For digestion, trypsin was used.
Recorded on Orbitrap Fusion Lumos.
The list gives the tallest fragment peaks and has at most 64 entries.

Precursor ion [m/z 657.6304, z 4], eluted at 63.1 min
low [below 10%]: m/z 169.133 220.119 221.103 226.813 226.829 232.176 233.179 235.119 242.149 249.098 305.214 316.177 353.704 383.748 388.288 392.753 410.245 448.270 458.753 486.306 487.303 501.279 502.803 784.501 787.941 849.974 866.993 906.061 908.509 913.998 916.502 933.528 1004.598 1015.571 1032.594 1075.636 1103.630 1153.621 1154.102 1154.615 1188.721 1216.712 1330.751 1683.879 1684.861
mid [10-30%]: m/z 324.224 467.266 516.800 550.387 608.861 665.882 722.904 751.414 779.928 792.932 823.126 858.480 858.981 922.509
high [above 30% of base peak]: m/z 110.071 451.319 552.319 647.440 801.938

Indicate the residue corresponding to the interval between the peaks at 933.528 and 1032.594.
Subtraction gives 99.066, which matches the residue mass of valine (V) (99.068).

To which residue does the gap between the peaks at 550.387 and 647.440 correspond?
The peaks are 97.053 apart, matching proline (P) with residue mass 97.053.

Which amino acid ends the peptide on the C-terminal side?
Lysine, K.

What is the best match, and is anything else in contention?
- [+304.2071]-RNMINVALNNGTLQHPVK[+304.2071] [99%]

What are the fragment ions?
110.071: immonium H | 235.119: internal-HP | 242.149: internal-LQ | 305.214: intact tag | 324.224: y3++ | 353.704: b3++ | 392.753: y4++ | 410.245: b4++ | 448.270: y5-NH3++ | 451.319: y1+ | 458.753: b5-NH3++ | 467.266: b5++ | 516.800: b6++ | 550.387: y2+ | 552.319: b7++ | 608.861: b8++ | 647.440: y3+ | 665.882: b9++ | 722.904: b10++ | 751.414: b11++ | 784.501: y4+ | 792.932: b12-H2O++ | 801.938: b12++ | 849.974: b13-NH3++ | 858.480: b13++ | 858.981: b13++ 13C | 913.998: b14-NH3++ | 916.502: b5-NH3+ | 922.509: b14++ | 933.528: b5+ | 1004.598: a6+ | 1015.571: b6-NH3+ | 1032.594: b6+ | 1075.636: a7+ | 1103.630: b7+ | 1188.721: a8+ | 1216.712: b8+ | 1330.751: b9+

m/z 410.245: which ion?
The ion b4++ accounts for m/z 410.245: the first 4 residues (RNMI), charge 2+.